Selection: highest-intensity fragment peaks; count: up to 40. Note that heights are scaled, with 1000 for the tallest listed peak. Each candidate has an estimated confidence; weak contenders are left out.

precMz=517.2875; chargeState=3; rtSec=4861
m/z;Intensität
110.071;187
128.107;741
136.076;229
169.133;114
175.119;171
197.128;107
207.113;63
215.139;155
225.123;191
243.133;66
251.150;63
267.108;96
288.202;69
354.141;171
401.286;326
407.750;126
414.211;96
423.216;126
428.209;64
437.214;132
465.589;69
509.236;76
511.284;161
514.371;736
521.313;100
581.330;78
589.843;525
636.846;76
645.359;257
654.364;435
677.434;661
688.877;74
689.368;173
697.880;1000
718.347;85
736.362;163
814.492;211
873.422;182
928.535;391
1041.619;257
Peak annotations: 175.119 y(1)+ +R; 288.202 y(2)+ +L; 401.286 y(3)+ +L; 514.371 y(4)+ +I; 677.434 y(5)+ +Y; 814.492 y(6)+ +H; 407.750 y(6)++; 928.535 y(7)+ +N; 1041.619 y(8)+ +L; 521.313 y(8)++; 589.843 y(9)++ +H; 654.364 y(10)++ +E; 697.880 y(11)++ +S; 465.589 y(11)+++; 243.133 b(2)+ +[Acetyl]-LS; 509.236 b(4)+ +EH; 736.362 b(6)+ +LN; 873.422 b(7)+ +H; 437.214 b(7)++; 581.330 y(9)-NH3++; 645.359 y(10)-H2O++; 688.877 y(11)-H2O++; 689.368 y(11)-NH3++; 225.123 b(2)-H2O+; 718.347 b(6)-H2O+; 428.209 b(7)-H2O++; 128.107 a(1)+; 215.139 a(2)+; 511.284 prec-H2O+++; 251.150 int. HL; 267.108 int. EH; 354.141 int. SEH; 414.211 int. HYI; 110.071 Imm-H; 136.076 Imm-Y
Best candidate: [Acetyl]-LSEHLNHYILLR
Conf.: 0.85
Modifications: acetylation on the N-terminus | Error: -0.4 ppm | Matched intensity: 95% | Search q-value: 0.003 | Source protein: Condensin complex subunit 3 (YCG1, Q06680) | Position in protein: 388-399 | Order not fixed by the main ion series: none

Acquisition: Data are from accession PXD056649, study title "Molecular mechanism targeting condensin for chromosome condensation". Source organism: Saccharomyces cerevisiae. Experimental condition: material: recombinant Sgo1 (350-590) with Ycg1 (6-932, delta 499-555)-Brn1 (384-529); treatment: BS3 crosslinking; extract: gel band, trypsin digest. The proteins had been digested by trypsin. Recorded on Orbitrap Fusion Lumos.